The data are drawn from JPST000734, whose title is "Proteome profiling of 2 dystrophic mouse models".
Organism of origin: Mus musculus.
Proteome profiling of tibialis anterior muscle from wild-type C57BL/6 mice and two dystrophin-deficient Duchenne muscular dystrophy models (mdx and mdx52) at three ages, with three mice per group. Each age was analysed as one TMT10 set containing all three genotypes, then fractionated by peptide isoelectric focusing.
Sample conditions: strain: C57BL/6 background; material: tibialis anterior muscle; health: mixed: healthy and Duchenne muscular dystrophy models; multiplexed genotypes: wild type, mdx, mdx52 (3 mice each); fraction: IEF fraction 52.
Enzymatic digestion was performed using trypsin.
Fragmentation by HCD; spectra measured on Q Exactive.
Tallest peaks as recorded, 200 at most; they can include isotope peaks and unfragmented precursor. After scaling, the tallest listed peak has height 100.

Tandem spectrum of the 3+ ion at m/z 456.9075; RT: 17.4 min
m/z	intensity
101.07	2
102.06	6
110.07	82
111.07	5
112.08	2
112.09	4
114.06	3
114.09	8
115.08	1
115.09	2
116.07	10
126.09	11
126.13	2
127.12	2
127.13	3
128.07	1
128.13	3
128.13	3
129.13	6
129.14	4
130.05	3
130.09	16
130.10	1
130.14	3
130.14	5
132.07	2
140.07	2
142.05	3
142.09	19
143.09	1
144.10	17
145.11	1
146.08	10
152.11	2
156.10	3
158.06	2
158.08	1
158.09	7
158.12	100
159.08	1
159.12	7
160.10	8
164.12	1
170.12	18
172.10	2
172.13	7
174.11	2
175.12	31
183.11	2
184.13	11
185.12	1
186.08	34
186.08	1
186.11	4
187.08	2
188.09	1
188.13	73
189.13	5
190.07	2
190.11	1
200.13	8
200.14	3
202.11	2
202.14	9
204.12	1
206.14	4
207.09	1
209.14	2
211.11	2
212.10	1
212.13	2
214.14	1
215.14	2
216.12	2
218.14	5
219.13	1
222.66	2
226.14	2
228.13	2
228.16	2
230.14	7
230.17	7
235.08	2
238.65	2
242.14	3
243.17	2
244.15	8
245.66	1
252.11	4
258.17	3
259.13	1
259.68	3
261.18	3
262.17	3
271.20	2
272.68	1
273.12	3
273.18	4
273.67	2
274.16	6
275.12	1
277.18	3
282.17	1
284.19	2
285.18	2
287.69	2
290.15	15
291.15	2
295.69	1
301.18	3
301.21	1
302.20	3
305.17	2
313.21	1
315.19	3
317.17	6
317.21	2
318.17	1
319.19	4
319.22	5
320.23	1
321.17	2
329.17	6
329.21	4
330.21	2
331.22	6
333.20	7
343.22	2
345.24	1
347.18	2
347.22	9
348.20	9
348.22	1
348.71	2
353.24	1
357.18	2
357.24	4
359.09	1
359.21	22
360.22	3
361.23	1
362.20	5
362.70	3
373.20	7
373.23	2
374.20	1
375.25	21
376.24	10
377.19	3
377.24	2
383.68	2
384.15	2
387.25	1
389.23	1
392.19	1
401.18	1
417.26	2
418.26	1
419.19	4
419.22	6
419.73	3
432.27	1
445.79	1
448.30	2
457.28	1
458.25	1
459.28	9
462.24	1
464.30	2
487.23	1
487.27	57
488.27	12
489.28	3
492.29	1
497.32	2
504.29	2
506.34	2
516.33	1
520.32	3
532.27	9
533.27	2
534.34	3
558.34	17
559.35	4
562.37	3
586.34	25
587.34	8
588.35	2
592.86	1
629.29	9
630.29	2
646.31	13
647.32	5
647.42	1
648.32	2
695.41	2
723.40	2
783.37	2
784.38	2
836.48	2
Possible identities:
- (+229.16)-EQVHNLEDR (confidence 99%)
Modified residues: a TMT 6/10/11-plex tag on the N-terminus
Elemental formula: C54[13C]4H94N17[15N]O20
Cleavages seen: 8 of 8
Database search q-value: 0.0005
Protein match: Golgin subfamily A member 4 (Golga4, Q91VW5)
Residues: 2141-2149
Species: Mus musculus
Neutral mass: 1367.701 Da
Residues whose order the peaks leave open: none
What each peak is: imm Q = 101.07 | imm E = 102.06 | imm H = 110.07 | imm H M+1 = 111.07 | imm R-NH3 = 112.09 | reporter ion = 126.13 | reporter ion = 127.12 | reporter ion = 127.13 | reporter ion = 128.13 | reporter ion = 128.13 | reporter ion = 129.13 | reporter ion = 129.14 | reporter ion = 130.14 | reporter ion = 130.14 | y1-NH3 = 158.09 | y1 = 175.12 | whole tag = 230.17 | y2-NH3 = 273.12 | y2 = 290.15 | y2 M+1 = 291.15 | a1 = 331.22 | internal NLE = 357.18 | b1 = 359.21 | b1 M+1 = 360.22 | b4 2+ = 362.20 | b4 2+ M+1 = 362.70 | y6-NH3 2+ = 383.68 | y6 2+ = 392.19 | y3-H2O = 401.18 | y3 = 419.19 | b5 2+ = 419.22 | b5 2+ M+1 = 419.73 | a2 = 459.28 | b2 = 487.27 | b2 M+1 = 488.27 | b2 M+2 = 489.28 | y4 = 532.27 | y4 M+1 = 533.27 | a3 = 558.34 | a3 M+1 = 559.35 | b3 = 586.34 | b3 M+1 = 587.34 | b3 M+2 = 588.35 | y5-NH3 = 629.29 | y5-NH3 M+1 = 630.29 | y5 = 646.31 | y5 M+1 = 647.32 | y5 M+2 = 648.32 | a4 = 695.41 | b4 = 723.40 | y6 = 783.37 | y6 M+1 = 784.38